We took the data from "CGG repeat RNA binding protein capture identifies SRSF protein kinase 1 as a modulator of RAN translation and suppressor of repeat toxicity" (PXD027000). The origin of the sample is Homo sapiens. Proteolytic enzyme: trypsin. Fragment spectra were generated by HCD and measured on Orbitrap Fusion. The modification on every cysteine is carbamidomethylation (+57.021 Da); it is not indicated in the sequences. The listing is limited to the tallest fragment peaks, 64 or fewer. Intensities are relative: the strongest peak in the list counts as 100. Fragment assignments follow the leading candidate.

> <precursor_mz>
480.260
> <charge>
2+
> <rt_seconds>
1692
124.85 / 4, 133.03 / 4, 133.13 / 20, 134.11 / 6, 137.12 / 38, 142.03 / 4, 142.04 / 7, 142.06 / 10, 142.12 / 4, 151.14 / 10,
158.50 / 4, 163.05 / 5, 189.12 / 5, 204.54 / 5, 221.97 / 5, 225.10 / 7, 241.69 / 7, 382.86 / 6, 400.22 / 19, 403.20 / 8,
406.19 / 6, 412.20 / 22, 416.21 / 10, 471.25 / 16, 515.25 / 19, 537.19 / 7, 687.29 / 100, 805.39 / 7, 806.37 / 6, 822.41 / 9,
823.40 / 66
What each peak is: {"y3": 400.22, "y4": 515.25, "y6": 687.29, "y7": 823.40, "y7++": 412.20, "y7-H2O": 805.39, "y7-NH3": 806.37, "y7-H2O++": 403.20, "precursor-H2O++": 471.25}
Likeliest peptide: K(+8)K(+8)GDDQSR(+10)
Match probability: 0.99
Close rivals: none
Molecular formula: C18[13C]18H64N6[15N]8O15; Calculated mass: 958.5042 Da; Intensity explained: 59%; Bond coverage: 4 of 7; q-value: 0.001; Protein match: T-complex protein 1 subunit gamma (CCT3, P49368); Taxon: Homo sapiens; Precursor neutral mass: 958.505 Da; Stretches of unproven order: G3-D4, Q6-R8